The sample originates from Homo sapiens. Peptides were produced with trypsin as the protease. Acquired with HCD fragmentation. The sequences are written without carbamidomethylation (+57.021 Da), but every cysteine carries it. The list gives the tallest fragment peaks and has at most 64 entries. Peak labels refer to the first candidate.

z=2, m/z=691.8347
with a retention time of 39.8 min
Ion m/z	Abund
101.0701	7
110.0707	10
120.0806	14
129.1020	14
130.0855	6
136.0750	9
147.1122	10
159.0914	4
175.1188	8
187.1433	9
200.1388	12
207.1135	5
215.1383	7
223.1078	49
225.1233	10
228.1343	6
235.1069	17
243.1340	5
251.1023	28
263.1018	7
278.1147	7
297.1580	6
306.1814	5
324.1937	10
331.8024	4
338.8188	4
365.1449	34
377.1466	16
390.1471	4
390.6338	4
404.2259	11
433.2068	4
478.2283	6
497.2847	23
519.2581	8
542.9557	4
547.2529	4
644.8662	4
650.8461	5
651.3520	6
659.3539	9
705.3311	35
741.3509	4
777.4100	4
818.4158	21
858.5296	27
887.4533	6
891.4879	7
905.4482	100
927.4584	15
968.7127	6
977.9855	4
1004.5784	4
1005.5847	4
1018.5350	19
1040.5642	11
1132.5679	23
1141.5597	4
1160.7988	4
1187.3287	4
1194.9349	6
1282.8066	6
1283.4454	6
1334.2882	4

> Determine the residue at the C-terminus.
Arginine (R)

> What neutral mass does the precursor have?
First m/z − 1.00728, then × 2: 1381.655 Da.

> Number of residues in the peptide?
12 residues.

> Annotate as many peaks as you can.
175.1188 → y1
404.2259 → y4
705.3311 → y6
818.4158 → y7
905.4482 → y8
1018.5350 → y9
1132.5679 → y10
251.1023 → b2
365.1449 → b3
478.2283 → b4
547.2529 → b5-H2O
223.1078 → a2
200.1388 → internal NI-CO
228.1343 → internal NI
278.1147 → internal YN
136.0750 → immonium Y
159.0914 → immonium W

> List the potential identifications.
SYNISIWDTAGR (almost certain)

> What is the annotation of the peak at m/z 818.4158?
The identity of the m/z 818.4158 peak is y7: the last 7 residues (IWDTAGR), charge 1+.

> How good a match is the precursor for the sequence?
The theoretical m/z is 691.8386, which gives an error of -5.6 ppm.

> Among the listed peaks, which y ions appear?
y1, y4, y6, y7, y8, y9 and y10.

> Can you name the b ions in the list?
b2, b3 and b4.